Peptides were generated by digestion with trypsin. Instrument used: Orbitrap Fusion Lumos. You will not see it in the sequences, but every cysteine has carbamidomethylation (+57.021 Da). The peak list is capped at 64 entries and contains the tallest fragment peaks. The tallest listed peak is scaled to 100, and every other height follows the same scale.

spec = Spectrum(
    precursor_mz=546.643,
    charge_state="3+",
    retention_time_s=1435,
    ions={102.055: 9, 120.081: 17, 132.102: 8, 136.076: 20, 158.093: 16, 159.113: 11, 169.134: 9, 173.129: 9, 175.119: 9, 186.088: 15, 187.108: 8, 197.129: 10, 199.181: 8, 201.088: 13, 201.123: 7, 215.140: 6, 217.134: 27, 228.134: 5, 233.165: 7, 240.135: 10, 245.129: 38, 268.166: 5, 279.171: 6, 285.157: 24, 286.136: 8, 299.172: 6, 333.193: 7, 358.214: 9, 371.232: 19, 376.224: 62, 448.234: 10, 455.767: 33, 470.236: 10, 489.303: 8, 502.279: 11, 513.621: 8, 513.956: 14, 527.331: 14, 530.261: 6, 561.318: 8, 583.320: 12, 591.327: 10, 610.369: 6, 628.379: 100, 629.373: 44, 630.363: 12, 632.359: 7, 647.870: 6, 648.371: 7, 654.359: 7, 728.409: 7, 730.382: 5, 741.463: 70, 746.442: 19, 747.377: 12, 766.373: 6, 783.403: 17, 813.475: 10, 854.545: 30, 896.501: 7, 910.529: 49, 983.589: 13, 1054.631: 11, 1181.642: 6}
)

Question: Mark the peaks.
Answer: 120.08 [imm F], 158.09 [y(1)-NH3], 169.13 [a(2)], 175.12 [y(1)], 197.13 [b(2)], 455.77 [y(8)(2+)], 513.62 [y(14)(3+)], 513.96 [y(14)(3+) iso1], 591.33 [y(11)(2+)], 647.87 [y(12)(2+)], 648.37 [y(12)(2+) iso1], 813.48 [y(7)], 910.53 [y(8)], 1181.64 [y(11)]

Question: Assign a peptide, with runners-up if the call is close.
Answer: VPFLGDVPALGHLFR
Estimated probability: 99%
Alternative assignments: none close